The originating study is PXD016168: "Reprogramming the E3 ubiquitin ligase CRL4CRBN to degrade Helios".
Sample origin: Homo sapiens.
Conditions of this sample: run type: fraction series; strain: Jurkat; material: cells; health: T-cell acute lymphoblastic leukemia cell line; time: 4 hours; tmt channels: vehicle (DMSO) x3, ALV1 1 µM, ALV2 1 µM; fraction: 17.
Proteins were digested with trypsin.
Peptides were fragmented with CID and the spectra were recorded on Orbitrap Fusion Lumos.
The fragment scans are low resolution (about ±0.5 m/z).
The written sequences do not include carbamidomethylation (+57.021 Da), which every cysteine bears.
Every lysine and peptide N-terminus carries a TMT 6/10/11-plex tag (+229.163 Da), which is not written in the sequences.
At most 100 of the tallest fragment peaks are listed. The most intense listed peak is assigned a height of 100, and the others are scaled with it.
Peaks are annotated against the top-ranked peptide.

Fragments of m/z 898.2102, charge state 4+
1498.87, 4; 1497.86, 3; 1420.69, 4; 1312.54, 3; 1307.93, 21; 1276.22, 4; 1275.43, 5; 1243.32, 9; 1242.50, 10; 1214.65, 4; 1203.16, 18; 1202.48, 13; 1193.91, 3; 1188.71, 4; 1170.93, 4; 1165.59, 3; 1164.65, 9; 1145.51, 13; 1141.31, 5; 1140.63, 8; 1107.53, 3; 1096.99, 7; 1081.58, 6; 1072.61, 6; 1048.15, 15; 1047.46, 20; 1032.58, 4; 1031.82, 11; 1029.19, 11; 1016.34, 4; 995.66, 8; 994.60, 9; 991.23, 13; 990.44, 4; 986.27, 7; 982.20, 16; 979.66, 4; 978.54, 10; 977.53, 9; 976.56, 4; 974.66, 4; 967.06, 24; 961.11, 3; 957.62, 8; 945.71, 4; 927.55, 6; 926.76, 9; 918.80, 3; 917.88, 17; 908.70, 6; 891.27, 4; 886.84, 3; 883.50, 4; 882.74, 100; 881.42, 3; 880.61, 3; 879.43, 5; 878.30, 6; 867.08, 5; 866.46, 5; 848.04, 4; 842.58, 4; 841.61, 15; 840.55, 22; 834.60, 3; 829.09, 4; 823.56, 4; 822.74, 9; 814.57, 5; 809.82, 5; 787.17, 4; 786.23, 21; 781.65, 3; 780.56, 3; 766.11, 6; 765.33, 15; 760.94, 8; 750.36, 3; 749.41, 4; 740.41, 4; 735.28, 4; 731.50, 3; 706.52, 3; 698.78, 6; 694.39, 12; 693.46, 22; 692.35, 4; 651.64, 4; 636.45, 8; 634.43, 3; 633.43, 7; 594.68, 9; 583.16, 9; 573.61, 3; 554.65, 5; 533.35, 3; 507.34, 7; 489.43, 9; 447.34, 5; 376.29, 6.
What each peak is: y1 (376.29); y6²⁺ or y2-H2O (489.43); y2 (507.34); b3 (533.35); y8²⁺ (594.68); y3 (636.45); y4 (693.46); y4+i (694.39); y5 (840.55); y5+i (841.61); y14²⁺ (926.76); b8-H2O (976.56); y6 (977.53); b8 (994.60); b18²⁺ (1031.82); y16²⁺ (1047.46); b9 (1107.53); b20²⁺ (1145.51); b10 (1164.65); b10+i (1165.59); b21²⁺ (1202.48); y20²⁺ (1242.50); b13 (1497.86); b13+i (1498.87)
Rank 1: GVM[Oxidation]TTGSDIGFSVIQAHDVQNPLHFGEMK
Match confidence: 0.99
Modified residues: oxidation on M3; Formula: C152[13C]8H251N39[15N]2O48S2; Calculated monoisotopic mass: 3588.8111 Da; Mass error: +0.2 ppm; Bonds covered: 15 of 28; Source protein: Nuclear pore membrane glycoprotein 210 (NUP210, Q8TEM1); Species: Homo sapiens; Neutral mass: 3588.812 Da; Residues the ladder does not order: G1-M3, T4-D8, F11-V13, I14-Q15, A16-D18, V19-Q20, P22-L23